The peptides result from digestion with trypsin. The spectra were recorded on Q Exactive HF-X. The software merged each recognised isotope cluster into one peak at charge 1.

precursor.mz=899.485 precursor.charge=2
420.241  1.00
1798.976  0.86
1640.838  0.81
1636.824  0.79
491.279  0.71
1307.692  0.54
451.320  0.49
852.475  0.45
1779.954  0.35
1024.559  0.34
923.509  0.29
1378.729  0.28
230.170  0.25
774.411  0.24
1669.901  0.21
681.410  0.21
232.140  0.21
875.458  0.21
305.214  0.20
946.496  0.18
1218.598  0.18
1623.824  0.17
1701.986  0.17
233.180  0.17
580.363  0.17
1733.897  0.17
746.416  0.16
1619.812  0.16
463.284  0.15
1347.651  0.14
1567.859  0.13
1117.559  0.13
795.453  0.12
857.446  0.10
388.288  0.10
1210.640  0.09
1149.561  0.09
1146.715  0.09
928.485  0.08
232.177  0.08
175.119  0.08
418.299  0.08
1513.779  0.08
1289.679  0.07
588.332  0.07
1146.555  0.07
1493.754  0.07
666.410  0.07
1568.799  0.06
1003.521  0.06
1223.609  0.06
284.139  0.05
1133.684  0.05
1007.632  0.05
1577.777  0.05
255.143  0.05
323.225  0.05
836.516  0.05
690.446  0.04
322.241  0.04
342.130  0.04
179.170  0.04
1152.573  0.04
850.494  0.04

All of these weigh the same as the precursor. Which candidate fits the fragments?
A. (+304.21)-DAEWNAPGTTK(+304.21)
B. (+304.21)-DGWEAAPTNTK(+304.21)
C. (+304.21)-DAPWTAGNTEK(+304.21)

(+304.21)-DAPWTAGNTEK(+304.21) (C). Matched b and y fragment ions: 6 for A, 5 for B and 20 for C.

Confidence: confident
Matched peaks: 284.139: internal PW | 305.214: tag ion | 420.241: b1+ | 451.320: y1+ | 463.284: a2+ | 491.279: b2+ | 580.363: y2+ | 588.332: b3+ | 681.410: y3+ | 746.416: a4+ | 774.411: b4+ | 795.453: y4+ | 852.475: y5+ | 857.446: b5-H2O+ | 875.458: b5+ | 923.509: y6+ | 928.485: b6-H2O+ | 946.496: b6+ | 1003.521: b7+ | 1024.559: y7+ | 1117.559: b8+ | 1210.640: y8+ | 1218.598: b9+ | 1289.679: y9-H2O+ | 1307.692: y9+ | 1347.651: b10+ | 1378.729: y10+